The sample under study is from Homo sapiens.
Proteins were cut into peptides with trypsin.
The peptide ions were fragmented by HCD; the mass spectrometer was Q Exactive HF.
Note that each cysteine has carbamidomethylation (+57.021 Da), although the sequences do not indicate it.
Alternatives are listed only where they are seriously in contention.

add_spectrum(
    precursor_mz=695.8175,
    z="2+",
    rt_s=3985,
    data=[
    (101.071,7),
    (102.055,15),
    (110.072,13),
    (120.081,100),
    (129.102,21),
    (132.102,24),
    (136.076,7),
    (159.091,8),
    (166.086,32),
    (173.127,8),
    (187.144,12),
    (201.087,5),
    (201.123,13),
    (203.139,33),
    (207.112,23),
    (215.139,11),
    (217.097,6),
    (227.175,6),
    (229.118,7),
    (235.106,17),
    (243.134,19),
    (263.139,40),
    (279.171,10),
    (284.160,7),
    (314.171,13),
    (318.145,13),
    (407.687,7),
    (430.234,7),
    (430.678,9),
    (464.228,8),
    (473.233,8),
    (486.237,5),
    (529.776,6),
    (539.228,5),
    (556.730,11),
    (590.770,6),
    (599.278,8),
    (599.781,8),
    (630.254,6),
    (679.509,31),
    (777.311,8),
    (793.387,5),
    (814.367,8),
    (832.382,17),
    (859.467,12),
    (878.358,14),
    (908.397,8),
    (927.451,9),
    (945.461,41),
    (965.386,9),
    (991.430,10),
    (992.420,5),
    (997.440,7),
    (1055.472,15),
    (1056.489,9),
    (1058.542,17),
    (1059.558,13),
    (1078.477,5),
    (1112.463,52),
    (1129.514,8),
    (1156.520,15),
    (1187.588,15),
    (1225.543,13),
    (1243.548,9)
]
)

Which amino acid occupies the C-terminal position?
The residue is phenylalanine (F).

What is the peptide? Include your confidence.
1) FSTFDRDQDLF, probability 99%

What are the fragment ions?
166.086 → y1
279.171 → y2
793.387 → y6
908.397 → y7
1055.472 → y8
1156.520 → y9
1243.548 → y10
235.106 → b2
997.440 → b8
1112.463 → b9
556.730 → b9 2+
1225.543 → b10
217.097 → b2-H2O
318.145 → b3-H2O
207.112 → a2
101.071 → immonium Q
120.081 → immonium F